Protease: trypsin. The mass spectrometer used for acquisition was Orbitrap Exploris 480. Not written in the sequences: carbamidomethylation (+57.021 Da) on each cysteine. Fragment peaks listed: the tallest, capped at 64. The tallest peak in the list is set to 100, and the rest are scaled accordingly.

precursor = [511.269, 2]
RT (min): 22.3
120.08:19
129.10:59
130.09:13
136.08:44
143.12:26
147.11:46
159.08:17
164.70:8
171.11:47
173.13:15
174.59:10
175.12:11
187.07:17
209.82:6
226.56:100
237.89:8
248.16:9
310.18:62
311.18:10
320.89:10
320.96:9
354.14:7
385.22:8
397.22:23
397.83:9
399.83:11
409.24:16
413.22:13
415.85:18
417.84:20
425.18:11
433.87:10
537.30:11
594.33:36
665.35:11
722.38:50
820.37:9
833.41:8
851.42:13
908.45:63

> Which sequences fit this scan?
LGEGAGGAVYK 99%

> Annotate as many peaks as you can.
147.11 y1, 310.18 y2, 409.24 y3, 537.30 y5, 594.33 y6, 665.35 y7, 722.38 y8, 851.42 y9, 908.45 y10, 171.11 b2, 129.10 y1-H2O, 130.09 y1-NH3, 833.41 y9-H2O, 143.12 a2, 159.08 internal-GE-CO, 187.07 internal-GE, 136.08 imm. Y